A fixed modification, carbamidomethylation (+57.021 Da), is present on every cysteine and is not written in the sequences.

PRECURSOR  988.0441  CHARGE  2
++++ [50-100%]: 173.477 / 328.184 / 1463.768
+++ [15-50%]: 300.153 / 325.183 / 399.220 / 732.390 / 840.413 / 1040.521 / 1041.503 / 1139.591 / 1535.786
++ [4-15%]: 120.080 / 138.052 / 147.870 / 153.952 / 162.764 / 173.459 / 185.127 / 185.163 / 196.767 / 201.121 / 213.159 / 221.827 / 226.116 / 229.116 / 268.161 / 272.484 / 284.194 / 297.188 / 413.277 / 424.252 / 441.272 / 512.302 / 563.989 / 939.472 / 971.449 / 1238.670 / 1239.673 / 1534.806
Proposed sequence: VIDIAPGAVVTVTTGSGVYR
Probability: 90%
Other contenders: none close
Mass error: -2.5 ppm
Bonds covered: 9 of 19
Measured neutral mass: 1974.074 Da
Residues the ladder does not order: V1-I2, P6-A8, T13-R20
Annotated peaks: 185.127 is internal IA | 185.163 is a2 | 201.121 is internal VT | 213.159 is b2 | 226.116 is internal APG | 229.116 is internal ID | 300.153 is internal DIA | 325.183 is internal PGAV | 328.184 is b3 | 424.252 is internal PGAVV | 441.272 is b4 | 512.302 is b5 | 732.390 is y15²⁺ | 840.413 is y8 | 939.472 is y9 | 1040.521 is y10 | 1139.591 is y11 | 1238.670 is y12 | 1239.673 is y12+i | 1463.768 is y15 | 1534.806 is y16

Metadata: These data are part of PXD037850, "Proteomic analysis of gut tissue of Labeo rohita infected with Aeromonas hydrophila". The sample originates from Labeo rohita. Sample details: material: intestine tissue; treatment: vehicle (PBS injection); time: 48 hours post infection. The protease used was trypsin. Setup: Orbitrap Fusion, HCD.